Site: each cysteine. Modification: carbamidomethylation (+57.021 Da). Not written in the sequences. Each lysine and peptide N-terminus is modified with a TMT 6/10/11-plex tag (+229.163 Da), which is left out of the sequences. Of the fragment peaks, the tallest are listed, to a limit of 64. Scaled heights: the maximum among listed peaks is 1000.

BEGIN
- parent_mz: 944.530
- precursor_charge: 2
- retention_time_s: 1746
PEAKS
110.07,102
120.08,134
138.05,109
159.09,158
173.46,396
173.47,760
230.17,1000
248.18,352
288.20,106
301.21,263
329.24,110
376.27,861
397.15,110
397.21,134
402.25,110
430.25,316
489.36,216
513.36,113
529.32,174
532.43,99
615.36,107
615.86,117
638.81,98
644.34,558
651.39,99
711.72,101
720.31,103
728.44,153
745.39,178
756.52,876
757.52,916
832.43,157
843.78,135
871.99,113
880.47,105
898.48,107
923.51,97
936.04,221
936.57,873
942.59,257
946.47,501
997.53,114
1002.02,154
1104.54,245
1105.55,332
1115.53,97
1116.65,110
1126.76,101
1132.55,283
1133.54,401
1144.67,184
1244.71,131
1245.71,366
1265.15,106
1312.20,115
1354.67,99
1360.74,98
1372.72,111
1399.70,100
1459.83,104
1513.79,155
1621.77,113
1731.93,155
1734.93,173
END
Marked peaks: 376.27 = y1 +K; 489.36 = y2 +L; 756.52 = y5 +PGL; 942.59 = y6 +W; 1244.71 = y9 +TSN; 301.21 = b1 +A; 430.25 = b2 +E; 529.32 = b3 +V; 644.34 = b4 +D; 745.39 = b5 +T; 832.43 = b6 +S; 946.47 = b7 +N; 1132.55 = b8 +W; 1399.70 = b11 +PGL; 1115.53 = b8-NH3; 402.25 = a2; 1104.54 = a8; 159.09 = immonium W; 230.17 = cleaved tag; 1105.55 = a8 13C
Proposed sequence: AEVDTSNWPGLLK [very strong, 99%]
PTMs: only the fixed ones
Monoisotopic mass: 1887.0508 Da
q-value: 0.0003
Protein match: H/ACA ribonucleoprotein complex subunit CBF5 (CBF5, G0SGK0)
Organism: Chaetomium thermophilum
Observed mass: 1887.045 Da

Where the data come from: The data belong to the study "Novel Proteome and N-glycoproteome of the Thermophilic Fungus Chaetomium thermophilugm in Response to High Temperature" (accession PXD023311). Species: Thermochaetoides thermophila. The study asks how the thermophilic fungus Chaetomium thermophilum adapts to high temperature. Mycelia grown for 3 days at the minimum, optimum and maximum growth temperatures (30, 50 and 55 °C) were compared by TMT-labelled quantitative proteomics and HILIC-enriched N-glycoproteomics. Recorded for this sample: strain: CGMCC 3.17990; material: mycelium; medium: CCM medium; time: 3 days growth; temperature: 30, 50 and 55 °C mixed in one TMT set; fraction: 6. The proteins had been digested by trypsin. Spectra from Q Exactive Plus, fragmentation method HCD.